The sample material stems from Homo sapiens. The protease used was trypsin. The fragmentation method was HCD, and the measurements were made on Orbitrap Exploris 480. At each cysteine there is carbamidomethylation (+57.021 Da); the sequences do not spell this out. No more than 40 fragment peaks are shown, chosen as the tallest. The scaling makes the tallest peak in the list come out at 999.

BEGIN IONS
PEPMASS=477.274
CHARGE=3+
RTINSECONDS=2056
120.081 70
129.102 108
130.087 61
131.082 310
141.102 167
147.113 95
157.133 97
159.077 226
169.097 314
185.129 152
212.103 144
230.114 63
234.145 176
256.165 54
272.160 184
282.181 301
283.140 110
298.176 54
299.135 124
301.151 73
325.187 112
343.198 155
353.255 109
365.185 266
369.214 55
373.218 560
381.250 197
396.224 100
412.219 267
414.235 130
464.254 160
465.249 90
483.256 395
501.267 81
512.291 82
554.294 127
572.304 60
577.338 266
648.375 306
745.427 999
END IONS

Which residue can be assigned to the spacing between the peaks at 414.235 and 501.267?
Gap 87.032: serine (S), residue mass 87.032.

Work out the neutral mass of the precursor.
The calculation (m/z − 1.00728) × 3 returns 1428.800 Da.

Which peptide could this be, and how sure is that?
{"SALAASALPALVMSK": "99%"}

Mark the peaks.
129.102 [y1-H2O]; 130.087 [y1-NH3]; 131.082 [a2]; 141.102 [PA-CO internal]; 147.113 [y1]; 157.133 [AL-CO internal]; 159.077 [b2]; 169.097 [PA internal]; 185.129 [AL internal]; 212.103 [AAS-H2O internal]; 230.114 [AAS internal]; 234.145 [y2]; 256.165 [ALA internal]; 272.160 [b3]; 282.181 [ALP internal]; 301.151 [AASA internal]; 325.187 [b4-H2O]; 343.198 [b4]; 365.185 [y3]; 369.214 [SALP internal]; 373.218 [y7++]; 381.250 [PALV internal]; 396.224 [b5-H2O]; 414.235 [b5]; 464.254 [y4]; 483.256 [b6-H2O]; 501.267 [b6]; 512.291 [PALVM internal]; 554.294 [b7-H2O]; 572.304 [b7]; 577.338 [y5]; 648.375 [y6]; 745.427 [y7]

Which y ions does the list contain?
y1, y2, y3, y4, y5, y6 and y7.